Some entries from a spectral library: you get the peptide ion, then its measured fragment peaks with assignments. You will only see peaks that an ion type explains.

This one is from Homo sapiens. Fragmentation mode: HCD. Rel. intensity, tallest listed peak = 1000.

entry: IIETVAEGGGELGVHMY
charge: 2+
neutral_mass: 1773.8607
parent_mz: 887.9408
mz: [110.071, 136.076, 173.128, 199.180, 201.086, 201.123, 213.086, 215.139, 227.175, 231.097, 243.133, 269.105, 312.156, 326.169, 330.165, 344.181, 356.218, 368.172, 401.202, 439.255, 443.250, 450.180, 457.266, 538.327, 606.269, 719.352, 905.415, 962.434, 1019.463, 1130.484, 1148.502, 1219.540, 1318.608, 1419.667, 1530.691, 1548.697]
height: [53, 44, 146, 560, 36, 67, 152, 45, 538, 63, 141, 138, 249, 183, 45, 50, 240, 40, 60, 417, 127, 574, 270, 340, 333, 139, 140, 244, 761, 60, 373, 1000, 160, 166, 51, 134]
ann: ["imm(H)", "imm(Y)", "internal TV-CO", "a2", "internal AE", "internal TV", "internal ET-H2O", "internal IE-CO", "b2", "internal ET", "internal IE", "internal HM", "internal ETV-H2O", "internal IET-H2O", "internal ETV", "internal IET", "b3", "internal VHM", "internal ETVA", "b4-H2O", "internal IETV", "y3", "b4", "b5-H2O", "y5", "y6", "y8", "y9", "y10", "y11-H2O", "y11", "y12", "y13", "y14", "y15-H2O", "y15"]
Reliability: high, 99%